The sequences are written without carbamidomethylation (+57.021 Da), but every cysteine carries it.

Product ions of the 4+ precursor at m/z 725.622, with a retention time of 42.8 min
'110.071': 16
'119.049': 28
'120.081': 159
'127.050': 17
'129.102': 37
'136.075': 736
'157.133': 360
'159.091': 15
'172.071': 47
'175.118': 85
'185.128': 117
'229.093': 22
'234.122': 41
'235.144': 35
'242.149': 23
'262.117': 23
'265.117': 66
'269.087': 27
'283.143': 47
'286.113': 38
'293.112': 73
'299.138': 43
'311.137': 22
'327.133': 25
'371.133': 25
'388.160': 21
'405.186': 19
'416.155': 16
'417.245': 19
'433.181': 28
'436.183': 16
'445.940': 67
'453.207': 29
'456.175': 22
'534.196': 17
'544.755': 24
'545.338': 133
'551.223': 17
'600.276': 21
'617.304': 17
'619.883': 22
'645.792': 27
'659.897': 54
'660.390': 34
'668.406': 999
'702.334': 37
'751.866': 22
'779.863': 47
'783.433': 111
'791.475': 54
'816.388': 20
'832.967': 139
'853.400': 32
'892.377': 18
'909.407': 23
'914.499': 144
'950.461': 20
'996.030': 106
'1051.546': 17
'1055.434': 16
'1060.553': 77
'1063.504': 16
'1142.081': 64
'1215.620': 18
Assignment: ALGNNFYEYYVDDPPRIVLDKLER [high, 99%]
Calculated monoisotopic mass: 2898.4552 Da
Explained intensity: 86%
Bonds covered: 14 of 23
Species: Homo sapiens
Fragment matches:
immonium F	120.081
immonium Y	136.075
a2	157.133
GN internal	172.071
y1	175.118
b2	185.128
NN internal	229.093
NF-CO internal	234.122
b3	242.149
NF internal	262.117
YE-CO internal	265.117
FY-CO internal	283.143
GNN internal	286.113
YE internal	293.112
YY-CO internal	299.138
FY internal	311.137
YY internal	327.133
y3	417.245
GNNF internal	433.181
y11 3+	445.940
b5-NH3	453.207
YEY internal	456.175
y4	545.338
b6-NH3	600.276
b6	617.304
y10 2+	619.883
y11-NH3 2+	659.897
y11 2+	668.406
y13 2+	783.433
y14 2+	832.967
b8-NH3	892.377
b8	909.407
y15 2+	914.499
y16 2+	996.030
y17-H2O 2+	1051.546
b9-NH3	1055.434
y17 2+	1060.553
y18 2+	1142.081
y19 2+	1215.620

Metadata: Derived from Homo sapiens. Fragmentation used: HCD.